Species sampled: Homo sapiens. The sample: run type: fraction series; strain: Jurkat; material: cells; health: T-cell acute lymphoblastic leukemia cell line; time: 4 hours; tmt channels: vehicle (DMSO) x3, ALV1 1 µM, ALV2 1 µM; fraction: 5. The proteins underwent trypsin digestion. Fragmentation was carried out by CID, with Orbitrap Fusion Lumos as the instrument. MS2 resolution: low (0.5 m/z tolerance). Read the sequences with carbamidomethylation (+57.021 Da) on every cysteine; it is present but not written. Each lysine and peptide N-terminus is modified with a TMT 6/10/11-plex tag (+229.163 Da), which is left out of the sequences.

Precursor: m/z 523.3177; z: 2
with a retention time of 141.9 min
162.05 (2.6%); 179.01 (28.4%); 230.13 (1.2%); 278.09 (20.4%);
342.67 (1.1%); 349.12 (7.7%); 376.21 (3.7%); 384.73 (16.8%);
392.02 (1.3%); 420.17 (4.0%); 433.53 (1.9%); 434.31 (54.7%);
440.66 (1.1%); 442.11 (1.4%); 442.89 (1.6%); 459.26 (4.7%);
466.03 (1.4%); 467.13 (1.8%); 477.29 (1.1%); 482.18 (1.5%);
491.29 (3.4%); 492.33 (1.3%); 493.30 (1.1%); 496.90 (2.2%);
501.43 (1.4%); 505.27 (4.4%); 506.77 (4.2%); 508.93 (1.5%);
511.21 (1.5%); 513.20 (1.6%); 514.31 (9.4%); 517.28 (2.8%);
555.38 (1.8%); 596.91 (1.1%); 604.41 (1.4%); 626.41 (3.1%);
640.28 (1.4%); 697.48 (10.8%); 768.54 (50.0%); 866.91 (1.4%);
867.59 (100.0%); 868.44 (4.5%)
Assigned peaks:
179.01,y1
278.09,y2
349.12,y3
420.17,y4
491.29,y5
626.41,b4
697.48,b5
768.54,b6
867.59,b7
162.05,y1-NH3
514.31,prec-H2O²⁺
492.33,y5 isotope
868.44,b7 isotope
Call: VLLAAAVC, 99%
Modifications: only the fixed ones | Elemental formula: C44[13C]4H85N10[15N]O12S | Calculated mass: 1044.6204 Da | Share of listed intensity explained: 67% | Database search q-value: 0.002 | Protein: Coatomer subunit delta (ARCN1, P48444) | Protein's organism: Homo sapiens | Observed mass: 1044.621 Da | Termini: one end was not made by the enzyme